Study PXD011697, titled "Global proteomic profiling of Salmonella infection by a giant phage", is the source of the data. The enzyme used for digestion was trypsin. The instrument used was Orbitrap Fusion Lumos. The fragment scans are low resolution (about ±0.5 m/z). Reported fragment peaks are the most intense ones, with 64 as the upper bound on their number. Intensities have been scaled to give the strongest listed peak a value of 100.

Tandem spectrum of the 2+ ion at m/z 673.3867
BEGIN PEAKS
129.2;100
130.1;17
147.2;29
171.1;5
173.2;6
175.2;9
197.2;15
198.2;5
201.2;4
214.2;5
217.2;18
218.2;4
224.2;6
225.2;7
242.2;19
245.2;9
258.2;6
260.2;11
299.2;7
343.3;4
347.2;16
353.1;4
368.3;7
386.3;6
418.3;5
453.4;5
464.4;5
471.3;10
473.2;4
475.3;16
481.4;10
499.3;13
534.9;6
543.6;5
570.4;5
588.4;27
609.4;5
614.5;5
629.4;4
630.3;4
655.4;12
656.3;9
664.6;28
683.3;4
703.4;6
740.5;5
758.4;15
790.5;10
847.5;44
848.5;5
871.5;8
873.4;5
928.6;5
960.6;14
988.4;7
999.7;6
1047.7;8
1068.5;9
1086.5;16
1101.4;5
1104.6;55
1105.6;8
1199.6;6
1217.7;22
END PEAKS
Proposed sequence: KLGSIGSDLGASIK
Estimated confidence: 0.99
Could also be: nothing close
Modified residues: none; Mass error: -1.8 ppm; Explained intensity: 75%; Backbone bonds with an ion: 13 of 13; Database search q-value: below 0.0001; Order taken from the database: none
Ion assignments: 129.2 is y1-H2O, 1104.6 is y12, 847.5 is y9, 147.2 is y1, 664.6 is parent-H2O++, 588.4 is y6, 1217.7 is y13, 242.2 is b2, 1086.5 is b12, 475.3 is y5, 347.2 is y3, 758.4 is b8, 960.6 is y10, 499.3 is b5, 260.2 is y2, 481.4 is b5-H2O, 790.5 is y8, 471.3 is a5, 1068.5 is b12-H2O, 1105.6 is y12 iso1, 1047.7 is y11, 871.5 is b9, 225.2 is b2-NH3, 299.2 is b3, 368.3 is b4-H2O, 224.2 is b2-H2O, 999.7 is b11, 386.3 is b4, 703.4 is y7, 928.6 is b10, 609.4 is y13++, 848.5 is y9 iso1, 214.2 is a2, 418.3 is y4, 570.4 is y6-H2O, 740.5 is b8-H2O, 343.3 is y7-H2O++